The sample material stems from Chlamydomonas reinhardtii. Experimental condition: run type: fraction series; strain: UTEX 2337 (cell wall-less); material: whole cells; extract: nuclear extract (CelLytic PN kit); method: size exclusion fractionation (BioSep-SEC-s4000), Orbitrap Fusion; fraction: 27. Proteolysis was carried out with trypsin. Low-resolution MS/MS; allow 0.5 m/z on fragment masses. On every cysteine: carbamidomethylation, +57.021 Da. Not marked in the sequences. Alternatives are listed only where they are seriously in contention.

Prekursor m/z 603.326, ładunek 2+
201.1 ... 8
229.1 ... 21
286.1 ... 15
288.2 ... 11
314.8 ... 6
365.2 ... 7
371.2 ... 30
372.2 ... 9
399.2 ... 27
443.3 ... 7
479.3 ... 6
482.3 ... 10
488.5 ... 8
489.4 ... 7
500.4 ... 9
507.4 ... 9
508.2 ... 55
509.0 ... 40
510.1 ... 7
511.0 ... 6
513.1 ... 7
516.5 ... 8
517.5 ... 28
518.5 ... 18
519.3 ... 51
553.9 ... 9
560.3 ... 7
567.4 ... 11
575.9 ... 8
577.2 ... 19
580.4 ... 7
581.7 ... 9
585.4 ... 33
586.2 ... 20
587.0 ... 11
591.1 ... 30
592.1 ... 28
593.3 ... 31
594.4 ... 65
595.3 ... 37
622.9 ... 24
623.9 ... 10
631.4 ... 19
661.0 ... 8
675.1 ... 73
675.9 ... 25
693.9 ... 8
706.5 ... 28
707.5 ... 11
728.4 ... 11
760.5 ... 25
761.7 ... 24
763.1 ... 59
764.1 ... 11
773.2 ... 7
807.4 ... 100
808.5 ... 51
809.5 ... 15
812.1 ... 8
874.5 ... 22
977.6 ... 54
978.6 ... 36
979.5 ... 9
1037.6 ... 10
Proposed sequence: VEGITLDIM[+15.9949]AK
Reliability: 99%
Alternatives: -
Chemical formula: C52H92N12O18S
Calculated monoisotopic mass: 1204.6373 Da
Matched intensity: 37%
Bond coverage: 8 of 10
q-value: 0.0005
Observed mass: 1204.637 Da
Order not fixed by the main ion series: M9-K11
Interpreted peaks:
365.2,y3
593.3,y5
706.5,y6
807.4,y7
977.6,y9
553.9,y10++
229.1,b2
286.1,b3
399.2,b4
500.4,b5
728.4,b7
482.3,b5-H2O
371.2,a4
594.4,parent-H2O++
707.5,y6 isotope
808.5,y7 isotope
978.6,y9 isotope